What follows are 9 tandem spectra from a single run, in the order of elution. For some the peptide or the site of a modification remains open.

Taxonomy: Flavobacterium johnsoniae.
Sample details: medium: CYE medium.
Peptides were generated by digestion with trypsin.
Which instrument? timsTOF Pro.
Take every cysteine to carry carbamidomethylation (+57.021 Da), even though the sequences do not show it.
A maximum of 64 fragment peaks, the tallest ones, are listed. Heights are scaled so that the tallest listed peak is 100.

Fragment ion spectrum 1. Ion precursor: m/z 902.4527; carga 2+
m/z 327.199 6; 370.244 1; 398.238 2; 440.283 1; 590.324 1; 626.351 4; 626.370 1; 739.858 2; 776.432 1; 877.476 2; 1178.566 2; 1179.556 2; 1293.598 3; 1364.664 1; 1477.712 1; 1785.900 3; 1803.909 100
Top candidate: LNVIAN(deam)GEDTSVNKNSK (highly likely)
Precursor mass error: -5.6 ppm
Explained intensity: 91%
Cleavages seen: 7 of 16
Order not fixed by the main ion series: L1-V3, G7-D9, S11-V12, N13-K17
Assigned peaks: {"1803.909": "precursor", "327.199": "b3", "626.351": "b6", "1293.598": "y12", "877.476": "y8", "1178.566": "y11", "1477.712": "y14", "776.432": "y7", "590.324": "y5", "440.283": "b4"}

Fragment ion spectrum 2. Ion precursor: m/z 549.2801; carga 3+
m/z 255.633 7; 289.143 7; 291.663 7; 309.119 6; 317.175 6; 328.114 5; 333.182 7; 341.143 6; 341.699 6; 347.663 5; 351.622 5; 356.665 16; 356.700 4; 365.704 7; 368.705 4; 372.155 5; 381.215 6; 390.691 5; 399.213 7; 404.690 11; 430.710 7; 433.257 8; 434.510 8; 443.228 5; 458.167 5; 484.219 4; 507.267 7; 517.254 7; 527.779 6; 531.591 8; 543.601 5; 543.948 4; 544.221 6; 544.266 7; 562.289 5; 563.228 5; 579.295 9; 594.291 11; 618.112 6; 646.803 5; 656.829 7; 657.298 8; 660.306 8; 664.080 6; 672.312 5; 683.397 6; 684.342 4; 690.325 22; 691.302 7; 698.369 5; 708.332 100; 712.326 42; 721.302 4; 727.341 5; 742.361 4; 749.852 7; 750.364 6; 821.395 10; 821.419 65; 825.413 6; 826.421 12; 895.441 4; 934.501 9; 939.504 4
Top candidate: QKET(-h2o)QDLLNSCTVK (less likely) or QKE(-h2o)TQDLLNSCTVK (less likely) or QKETQD(-h2o)LLNSCTVK (less likely)
Same sequence; the site is what is uncertain.
Assigned peaks, assuming the first: {"708.332": "y6", "821.419": "y7", "712.326": "b6", "690.325": "y6-H2O", "356.665": "b6²⁺", "594.291": "y5", "404.690": "b7-NH3²⁺", "579.295": "b5-H2O", "934.501": "y8", "691.302": "y6-NH3", "507.267": "y4", "825.413": "b7", "750.364": "b13²⁺", "341.143": "internal ET(-h2o)Q", "543.601": "precursor-NH3³⁺", "347.663": "b6-H2O²⁺"}

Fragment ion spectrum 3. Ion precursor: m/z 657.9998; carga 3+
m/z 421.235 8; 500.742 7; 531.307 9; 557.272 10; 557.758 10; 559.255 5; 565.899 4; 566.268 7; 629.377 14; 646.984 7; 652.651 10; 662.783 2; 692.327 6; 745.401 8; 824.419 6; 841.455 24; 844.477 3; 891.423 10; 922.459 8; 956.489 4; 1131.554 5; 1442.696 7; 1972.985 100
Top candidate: KGDYLDT(-h2o)NKNPDVNLGAR (less likely)
Assigned peaks: {"841.455": "y8", "629.377": "y6", "557.272": "b10-H2O²⁺", "557.758": "b10-NH3²⁺", "922.459": "y17²⁺", "421.235": "y8²⁺", "566.268": "b10²⁺", "500.742": "b9-NH3²⁺", "1442.696": "b13", "824.419": "y8-NH3", "692.327": "b6", "1131.554": "b10"}

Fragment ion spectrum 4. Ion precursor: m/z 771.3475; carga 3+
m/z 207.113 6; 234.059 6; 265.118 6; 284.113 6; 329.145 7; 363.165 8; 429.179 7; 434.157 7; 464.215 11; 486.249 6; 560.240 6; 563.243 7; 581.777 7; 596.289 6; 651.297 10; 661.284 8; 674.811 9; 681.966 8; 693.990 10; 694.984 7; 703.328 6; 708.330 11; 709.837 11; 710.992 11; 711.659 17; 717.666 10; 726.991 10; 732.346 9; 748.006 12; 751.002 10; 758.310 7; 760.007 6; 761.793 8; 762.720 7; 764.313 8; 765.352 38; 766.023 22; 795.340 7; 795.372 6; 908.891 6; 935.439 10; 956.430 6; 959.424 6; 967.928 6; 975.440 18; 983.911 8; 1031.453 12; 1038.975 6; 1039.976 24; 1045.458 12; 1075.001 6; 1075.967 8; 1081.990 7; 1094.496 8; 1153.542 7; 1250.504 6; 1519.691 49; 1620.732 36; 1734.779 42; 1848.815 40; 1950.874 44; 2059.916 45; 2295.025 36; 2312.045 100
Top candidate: YAQTNNTTAANNQ(deam)YRDYFR (less likely) or YAQTNNTTAANN(deam)QYRDYFR (less likely)
Same sequence; the site is what is uncertain.
Assigned peaks, assuming the first: {"2312.045": "precursor", "1519.691": "y12", "2059.916": "y17-H2O", "1734.779": "y14", "1848.815": "y15", "765.352": "precursor-H2O³⁺", "1620.732": "y13", "975.440": "y16²⁺", "1031.453": "y7-NH3", "464.215": "b4", "709.837": "y11²⁺", "363.165": "b3", "581.777": "y8²⁺", "1075.001": "y18²⁺", "207.113": "a2", "560.240": "b5-H2O"}

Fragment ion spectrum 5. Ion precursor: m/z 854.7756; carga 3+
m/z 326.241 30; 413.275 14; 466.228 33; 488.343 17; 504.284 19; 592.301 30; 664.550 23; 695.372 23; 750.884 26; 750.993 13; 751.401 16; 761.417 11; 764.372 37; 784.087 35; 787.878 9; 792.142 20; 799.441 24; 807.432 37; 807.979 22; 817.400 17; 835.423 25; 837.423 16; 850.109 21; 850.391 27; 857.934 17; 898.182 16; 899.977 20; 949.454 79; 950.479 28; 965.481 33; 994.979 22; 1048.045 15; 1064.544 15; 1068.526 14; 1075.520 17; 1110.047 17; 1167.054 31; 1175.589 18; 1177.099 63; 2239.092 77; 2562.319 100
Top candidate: IVLSGQYARPTDAQINAATSQTQ(deam)K (about even) or IVLSGQYARPTDAQINAATSQ(deam)TQK (about even)
Same sequence; the site is what is uncertain.
Assigned peaks, assuming the first: {"2562.319": "precursor", "949.454": "y9", "764.372": "y7", "807.432": "b15²⁺", "466.228": "y9-H2O²⁺", "1167.054": "y22-NH3²⁺", "326.241": "b3", "592.301": "y5", "750.884": "b14²⁺", "835.423": "y8", "899.977": "b17²⁺", "1175.589": "y22²⁺", "817.400": "y8-H2O", "1110.047": "y21-H2O²⁺", "1075.520": "y20²⁺", "413.275": "b4", "761.417": "b7", "787.878": "y15²⁺"}

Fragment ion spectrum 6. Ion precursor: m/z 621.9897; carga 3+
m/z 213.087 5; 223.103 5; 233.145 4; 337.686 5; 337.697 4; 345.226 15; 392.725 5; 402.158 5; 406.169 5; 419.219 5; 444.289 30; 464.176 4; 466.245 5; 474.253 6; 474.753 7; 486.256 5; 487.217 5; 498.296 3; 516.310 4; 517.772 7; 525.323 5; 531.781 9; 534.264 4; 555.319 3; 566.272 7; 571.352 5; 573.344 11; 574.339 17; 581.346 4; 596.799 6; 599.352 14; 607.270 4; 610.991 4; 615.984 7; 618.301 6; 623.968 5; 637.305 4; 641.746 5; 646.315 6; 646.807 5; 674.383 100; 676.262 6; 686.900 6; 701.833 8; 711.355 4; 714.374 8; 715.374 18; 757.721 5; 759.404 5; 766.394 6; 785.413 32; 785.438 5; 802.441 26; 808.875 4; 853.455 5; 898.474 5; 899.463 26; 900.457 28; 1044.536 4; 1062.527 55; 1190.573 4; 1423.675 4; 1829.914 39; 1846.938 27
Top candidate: RLDITN(deam)ANYQTEVLGR (highly likely) or RLDITNAN(deam)YQTEVLGR (less likely)
Same sequence; the site is what is uncertain.
Precursor mass error: -0.7 ppm
Explained intensity: 55%
Cleavages seen: 10 of 15
Order not fixed by the main ion series: R1-I4, L14-R16
Assigned peaks, assuming the first: {"674.383": "y6", "1062.527": "b9", "785.413": "b7", "444.289": "y4", "899.463": "b8", "802.441": "y7", "345.226": "y3", "599.352": "b5", "573.344": "y5", "701.833": "b12-H2O²⁺", "714.374": "b6", "615.984": "precursor-H2O³⁺", "474.253": "y8-H2O²⁺", "646.315": "b11²⁺", "571.352": "a5", "406.169": "internal NYQ", "392.725": "y7-H2O²⁺", "337.697": "y6²⁺", "1190.573": "b10", "464.176": "internal N(deam)ANY", "637.305": "b11-H2O²⁺", "581.346": "b5-H2O", "498.296": "b4", "555.319": "y5-H2O"}

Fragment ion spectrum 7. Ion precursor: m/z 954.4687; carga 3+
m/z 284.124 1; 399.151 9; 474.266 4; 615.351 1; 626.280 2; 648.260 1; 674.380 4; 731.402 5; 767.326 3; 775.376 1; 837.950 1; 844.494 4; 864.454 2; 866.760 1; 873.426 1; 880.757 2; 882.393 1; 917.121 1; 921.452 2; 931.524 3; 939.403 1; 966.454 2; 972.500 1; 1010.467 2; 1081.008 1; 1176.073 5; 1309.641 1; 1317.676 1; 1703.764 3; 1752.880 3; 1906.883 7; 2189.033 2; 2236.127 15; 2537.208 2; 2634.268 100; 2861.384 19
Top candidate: none found

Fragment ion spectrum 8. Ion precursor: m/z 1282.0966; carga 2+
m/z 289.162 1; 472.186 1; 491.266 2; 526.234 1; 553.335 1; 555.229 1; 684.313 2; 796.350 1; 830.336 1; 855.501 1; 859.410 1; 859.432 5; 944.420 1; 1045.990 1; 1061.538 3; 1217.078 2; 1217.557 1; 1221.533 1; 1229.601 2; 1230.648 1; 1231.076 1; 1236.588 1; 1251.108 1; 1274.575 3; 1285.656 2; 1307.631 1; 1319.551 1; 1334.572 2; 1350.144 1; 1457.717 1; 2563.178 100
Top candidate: M(ox)SGYVFELYNNPATTGPDVTTGGR (highly likely)
Precursor mass error: +3.5 ppm
Explained intensity: 81%
Cleavages seen: 7 of 23
Order not fixed by the main ion series: M1-E7, L8-Y9, P12-A13, G16-V19, G22-R24
Assigned peaks: {"2563.178": "precursor", "859.432": "y9", "1061.538": "y11", "491.266": "y5", "1229.601": "y13", "1334.572": "b11", "830.336": "b7", "1045.990": "y20-H2O²⁺", "289.162": "y3", "1457.717": "y15"}

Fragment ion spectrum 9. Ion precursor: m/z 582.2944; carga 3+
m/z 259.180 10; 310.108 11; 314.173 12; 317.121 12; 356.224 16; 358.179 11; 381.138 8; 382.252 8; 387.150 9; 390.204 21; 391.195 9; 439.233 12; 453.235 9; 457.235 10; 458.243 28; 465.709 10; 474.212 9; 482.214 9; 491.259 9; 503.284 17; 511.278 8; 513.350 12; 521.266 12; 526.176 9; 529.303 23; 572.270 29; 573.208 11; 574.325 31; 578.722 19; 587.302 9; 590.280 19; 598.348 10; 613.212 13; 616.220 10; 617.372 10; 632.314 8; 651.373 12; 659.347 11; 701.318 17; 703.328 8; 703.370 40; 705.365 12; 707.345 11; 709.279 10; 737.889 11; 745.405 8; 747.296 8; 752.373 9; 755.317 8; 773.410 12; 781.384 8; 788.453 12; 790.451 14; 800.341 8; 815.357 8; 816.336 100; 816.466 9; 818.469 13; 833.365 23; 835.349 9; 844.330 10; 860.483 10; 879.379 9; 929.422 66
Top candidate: ALELFELIDEN(-nh3)EAAGK (less likely)
Assigned peaks: {"816.336": "y8", "929.422": "y9", "703.370": "b6", "574.325": "b5", "572.270": "y6", "390.204": "internal ELF", "701.318": "y7", "314.173": "b3", "788.453": "a7", "707.345": "y13-H2O²⁺", "457.235": "y5-H2O", "816.466": "b7"}